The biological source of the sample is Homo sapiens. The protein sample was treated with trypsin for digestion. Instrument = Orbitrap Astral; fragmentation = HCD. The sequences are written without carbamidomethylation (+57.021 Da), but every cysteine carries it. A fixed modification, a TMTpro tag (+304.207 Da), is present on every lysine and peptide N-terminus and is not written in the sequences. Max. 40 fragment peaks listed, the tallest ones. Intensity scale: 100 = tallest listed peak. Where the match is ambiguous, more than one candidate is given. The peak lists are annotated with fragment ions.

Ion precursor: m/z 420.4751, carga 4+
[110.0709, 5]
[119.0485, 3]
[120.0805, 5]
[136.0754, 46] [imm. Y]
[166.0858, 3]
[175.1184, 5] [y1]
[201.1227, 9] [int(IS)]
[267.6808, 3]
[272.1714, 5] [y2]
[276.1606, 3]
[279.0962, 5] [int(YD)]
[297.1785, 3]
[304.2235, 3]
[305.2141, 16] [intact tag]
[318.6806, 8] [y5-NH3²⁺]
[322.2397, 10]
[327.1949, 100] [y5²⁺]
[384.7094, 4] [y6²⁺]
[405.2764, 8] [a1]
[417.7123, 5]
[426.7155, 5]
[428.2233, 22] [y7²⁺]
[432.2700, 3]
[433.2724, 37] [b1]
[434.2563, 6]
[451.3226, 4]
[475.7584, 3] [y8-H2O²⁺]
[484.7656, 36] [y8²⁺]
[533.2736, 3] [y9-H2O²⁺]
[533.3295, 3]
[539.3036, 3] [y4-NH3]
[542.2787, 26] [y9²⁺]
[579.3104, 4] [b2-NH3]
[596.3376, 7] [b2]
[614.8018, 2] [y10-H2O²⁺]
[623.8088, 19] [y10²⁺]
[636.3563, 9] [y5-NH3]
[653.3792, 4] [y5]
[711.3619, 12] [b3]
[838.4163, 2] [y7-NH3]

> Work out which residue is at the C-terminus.
Arginine (R)

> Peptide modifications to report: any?
No, there is none to report.

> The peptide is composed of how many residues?
11 amino acid residues.

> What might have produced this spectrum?
QYDISDPQRPR (99%)

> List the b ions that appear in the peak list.
b1, b2 and b3.

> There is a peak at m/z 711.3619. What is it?
m/z 711.3619 = b3; the first 3 residues (QYD), charge 1+.

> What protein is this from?
Methanethiol oxidase (SELENBP1, Q13228), residues 334 to 344.

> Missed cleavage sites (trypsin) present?
No.